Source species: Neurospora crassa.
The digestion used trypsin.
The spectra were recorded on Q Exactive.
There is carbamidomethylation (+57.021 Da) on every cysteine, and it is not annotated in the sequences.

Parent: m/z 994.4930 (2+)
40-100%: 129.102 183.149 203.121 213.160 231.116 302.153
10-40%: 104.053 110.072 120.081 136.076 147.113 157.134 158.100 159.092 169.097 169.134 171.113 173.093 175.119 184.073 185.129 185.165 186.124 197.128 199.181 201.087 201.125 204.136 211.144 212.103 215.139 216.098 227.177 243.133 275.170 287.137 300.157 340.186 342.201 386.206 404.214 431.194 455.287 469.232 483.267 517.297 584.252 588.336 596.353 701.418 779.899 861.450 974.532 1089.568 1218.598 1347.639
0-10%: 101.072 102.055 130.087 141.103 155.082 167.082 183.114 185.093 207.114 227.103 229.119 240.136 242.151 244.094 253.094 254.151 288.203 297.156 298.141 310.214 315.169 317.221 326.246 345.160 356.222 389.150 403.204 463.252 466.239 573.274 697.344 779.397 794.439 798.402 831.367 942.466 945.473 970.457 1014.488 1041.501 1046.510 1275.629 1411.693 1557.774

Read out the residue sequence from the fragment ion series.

The 2+ precursor ion, m/z 994.4930, has neutral mass 1986.971 Da.

y series, read from the C-terminus, beginning at water plus a proton (19.018):
y1 147.113: +128.095 = K
y2 204.136: +57.023 = G
y3 275.170: +71.034 = A
y4 404.214: +129.044 = E
y5 517.297: +113.083 = L/I
y6 588.336: +71.039 = A
y7 701.418: +113.082 = L/I
y8 861.450: +160.032 = C(+57.02)
y9 974.532: +113.082 = L/I
y10 1089.568: +115.036 = D
y11 1218.598: +129.030 = E
y12 1347.639: +129.041 = E
y14 1557.774: +210.135 = possibly L/I + P
Delta mass, final y ion to intact peptide (MH+): 430.20 = unidentified residues

Here is the b series, read from the N-terminus and starting from a proton (1.007):
b2 231.116: +230.109 = possibly E + T, or M + V
b3 302.153: +71.037 = A
b4 431.194: +129.041 = E

Partial sequence: [gap 230.109]AE[gap 210.135]EEDLCLALEAGK. L = Leu or Ile.

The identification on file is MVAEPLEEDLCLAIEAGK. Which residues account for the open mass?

MV weighs 230.109, for the gap of 230.109.
PL weighs 210.137, for the gap of 210.135.
Total: 1986.964 Da calculated, 1986.971 Da from the precursor.

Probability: 99%
Matched peaks: {"y_1+": 147.11, "y_2+": 204.14, "y_3+": 275.17, "y_4+": 404.21, "y_5+": 517.30, "y_6+": 588.34, "y_7+": 701.42, "y_8+": 861.45, "y_9+": 974.53, "y_10+": 1089.57, "y_11+": 1218.60, "y_12+": 1347.64, "y_14+": 1557.77, "y_14++": 779.40, "b_2+": 231.12, "b_3+": 302.15, "b_4+": 431.19, "y_1-H2O+": 129.10, "y_1-NH3+": 130.09, "y_2-H2O+": 186.12, "y_4-H2O+": 386.21, "a_2+": 203.12, "a_4+": 403.20, "internal AEP": 298.14, "internal VAE": 300.16, "internal EPL": 340.19, "internal CLA": 345.16, "internal DLC": 389.15, "internal EPLE": 469.23, "internal PLEED": 584.25, "internal PLEEDL": 697.34, "E immonium": 102.06, "M immonium": 104.05, "y_14++ isotope": 779.90}